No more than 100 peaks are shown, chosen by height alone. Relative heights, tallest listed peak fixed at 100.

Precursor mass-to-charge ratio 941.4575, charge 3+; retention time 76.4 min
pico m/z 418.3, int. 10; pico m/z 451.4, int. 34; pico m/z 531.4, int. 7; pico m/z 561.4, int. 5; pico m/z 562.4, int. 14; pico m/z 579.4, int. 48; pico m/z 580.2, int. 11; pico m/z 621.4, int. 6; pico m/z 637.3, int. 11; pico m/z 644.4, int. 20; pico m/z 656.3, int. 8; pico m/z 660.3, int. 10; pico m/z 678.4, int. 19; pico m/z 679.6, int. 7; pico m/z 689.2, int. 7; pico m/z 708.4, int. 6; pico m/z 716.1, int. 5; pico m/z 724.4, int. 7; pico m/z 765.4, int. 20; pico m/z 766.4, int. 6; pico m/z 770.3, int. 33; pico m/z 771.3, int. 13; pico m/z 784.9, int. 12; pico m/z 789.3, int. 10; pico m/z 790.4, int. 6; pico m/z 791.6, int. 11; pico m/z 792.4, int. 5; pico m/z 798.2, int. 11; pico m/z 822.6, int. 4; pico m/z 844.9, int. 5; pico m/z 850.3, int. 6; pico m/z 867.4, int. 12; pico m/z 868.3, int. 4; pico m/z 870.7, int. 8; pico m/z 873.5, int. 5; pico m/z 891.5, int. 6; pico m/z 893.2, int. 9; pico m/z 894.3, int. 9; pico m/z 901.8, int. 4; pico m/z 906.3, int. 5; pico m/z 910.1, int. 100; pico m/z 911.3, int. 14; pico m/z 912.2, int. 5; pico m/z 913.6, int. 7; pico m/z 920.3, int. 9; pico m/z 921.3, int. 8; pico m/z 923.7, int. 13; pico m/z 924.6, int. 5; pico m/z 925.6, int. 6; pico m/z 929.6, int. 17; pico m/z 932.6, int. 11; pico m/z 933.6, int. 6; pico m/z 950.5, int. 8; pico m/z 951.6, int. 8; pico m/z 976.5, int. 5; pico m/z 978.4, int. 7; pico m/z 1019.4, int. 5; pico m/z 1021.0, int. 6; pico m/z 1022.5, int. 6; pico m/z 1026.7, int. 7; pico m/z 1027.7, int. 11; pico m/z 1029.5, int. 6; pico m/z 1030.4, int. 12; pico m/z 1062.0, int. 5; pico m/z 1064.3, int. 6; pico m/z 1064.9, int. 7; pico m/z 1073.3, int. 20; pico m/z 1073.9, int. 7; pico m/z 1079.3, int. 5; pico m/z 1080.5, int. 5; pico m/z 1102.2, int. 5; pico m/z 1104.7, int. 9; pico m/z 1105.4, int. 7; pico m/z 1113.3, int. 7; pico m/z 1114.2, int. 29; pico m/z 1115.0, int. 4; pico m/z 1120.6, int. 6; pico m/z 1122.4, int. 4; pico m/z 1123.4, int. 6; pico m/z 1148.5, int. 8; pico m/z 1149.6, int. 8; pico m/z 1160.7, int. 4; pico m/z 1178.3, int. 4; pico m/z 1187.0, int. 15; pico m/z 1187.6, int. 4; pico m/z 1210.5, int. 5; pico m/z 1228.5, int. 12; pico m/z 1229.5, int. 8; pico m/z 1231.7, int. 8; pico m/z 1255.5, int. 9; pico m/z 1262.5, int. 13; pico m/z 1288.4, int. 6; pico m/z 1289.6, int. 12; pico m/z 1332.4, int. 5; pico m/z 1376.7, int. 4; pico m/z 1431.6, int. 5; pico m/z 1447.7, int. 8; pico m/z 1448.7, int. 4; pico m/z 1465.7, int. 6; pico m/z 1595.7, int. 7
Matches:
  (tmtpro)-TC(mmts)TNPAPLNGGAFC(mmts)EGQSVQK(tmtpro) (prob. 99%)
PTMs: a TMTpro tag on the N-terminus, methylthio (MMTS) blocking on C2, methylthio (MMTS) blocking on C14 and a TMTpro tag on K21
Monoisotopic mass: 2821.3517 Da
Share of listed intensity explained: 38%
Backbone bonds with an ion: 14 of 20
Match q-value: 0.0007
Neutral mass: 2821.351 Da
Residues the ladder does not order: T1-T3, A6-P7, C14-E15, G16-Q17
Ion assignments: 451.4 = y(1), 579.4 = y(2), 678.4 = y(3), 765.4 = y(4), 950.5 = y(6), 1228.5 = y(8), 894.3 = y(14)^2, 978.4 = y(16)^2, 656.3 = b(3), 770.3 = b(4), 867.4 = b(5), 1148.5 = b(8), 1262.5 = b(9), 1376.7 = b(11), 1447.7 = b(12), 798.2 = b(13)^2, 1029.5 = b(17)^2, 1073.3 = b(18)^2, 1187.0 = b(20)^2, 562.4 = y(2)-NH3, 1210.5 = y(8)-H2O, 850.3 = b(5)-NH3, 660.3 = b(10)^2 or y(3)-H2O, 580.2 = y(2) M+1, 679.6 = y(3) M+1, 766.4 = y(4) M+1, 771.3 = b(4) M+1, 868.3 = b(5) M+1, 1229.5 = y(8) M+1, 1448.7 = b(12) M+1

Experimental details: Derived from Homo sapiens. Recorded for this sample: strain: neuroblastoma cell line expressing inducible ALK-BirA*; material: cells; extract: streptavidin pull-down of biotinylated proteins. The peptides come from proteins digested with trypsin. For these measurements the instrument was Orbitrap Fusion Lumos and fragmentation was done by CID. Low-resolution MS/MS; allow 0.5 m/z on fragment masses.